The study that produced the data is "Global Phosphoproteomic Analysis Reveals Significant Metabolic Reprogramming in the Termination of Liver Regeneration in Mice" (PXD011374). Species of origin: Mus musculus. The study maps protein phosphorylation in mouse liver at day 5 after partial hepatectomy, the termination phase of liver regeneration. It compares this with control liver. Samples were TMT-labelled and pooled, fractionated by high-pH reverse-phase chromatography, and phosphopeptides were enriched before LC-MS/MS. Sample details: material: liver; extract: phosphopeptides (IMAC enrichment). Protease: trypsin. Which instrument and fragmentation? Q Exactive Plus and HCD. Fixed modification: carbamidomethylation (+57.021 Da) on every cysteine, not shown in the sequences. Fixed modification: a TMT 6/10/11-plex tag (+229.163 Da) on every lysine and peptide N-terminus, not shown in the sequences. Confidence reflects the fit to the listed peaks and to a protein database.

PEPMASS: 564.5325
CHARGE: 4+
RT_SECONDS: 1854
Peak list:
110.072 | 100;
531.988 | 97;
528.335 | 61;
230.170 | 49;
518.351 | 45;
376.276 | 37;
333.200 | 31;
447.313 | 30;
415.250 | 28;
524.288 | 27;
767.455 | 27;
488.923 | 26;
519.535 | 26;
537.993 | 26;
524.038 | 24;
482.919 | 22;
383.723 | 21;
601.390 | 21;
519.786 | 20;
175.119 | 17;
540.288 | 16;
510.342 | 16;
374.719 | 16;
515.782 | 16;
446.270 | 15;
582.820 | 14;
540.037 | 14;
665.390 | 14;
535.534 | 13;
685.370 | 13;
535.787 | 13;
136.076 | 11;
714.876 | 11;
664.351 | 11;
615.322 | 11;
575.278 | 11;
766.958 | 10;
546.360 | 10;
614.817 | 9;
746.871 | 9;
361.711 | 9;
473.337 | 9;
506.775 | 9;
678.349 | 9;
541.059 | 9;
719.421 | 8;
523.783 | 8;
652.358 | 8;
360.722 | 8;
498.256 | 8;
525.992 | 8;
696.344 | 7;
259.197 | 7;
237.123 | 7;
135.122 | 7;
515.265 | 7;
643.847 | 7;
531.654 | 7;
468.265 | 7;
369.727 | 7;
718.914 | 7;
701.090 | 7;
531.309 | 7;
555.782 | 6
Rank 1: NAIHTYTQAGS[+79.9663]HM[+15.9949]AAK, probability 65%; alternatively NAIHTYT[+79.9663]QAGSHM[+15.9949]AAK, probability 20%; alternatively NAIHT[+79.9663]YTQAGSHM[+15.9949]AAK, probability 10%
Same sequence; the site is what is uncertain.
From protein: Catalase (Cat, P24270)
Measured neutral mass: 2254.101 Da
Marked peaks under the best match:
110.072 H immonium
136.076 Y immonium
230.170 tag ion
333.200 b4++
374.719 b5-H2O++
376.276 y1
383.723 b5++
415.250 b2
447.313 y2
506.775 b7-H2O++
515.265 int IHTY
515.782 b7++
518.351 y3
528.335 b3
540.037 prec-H3PO4++++
540.288 prec-H3PO4++++ 13C
601.390 y4-CH4SO
614.817 y10-H3PO4++
615.322 b9++
643.847 b10++
665.390 b4
678.349 b11-H3PO4++
696.344 y11-H3PO4++
746.871 b12-H3PO4++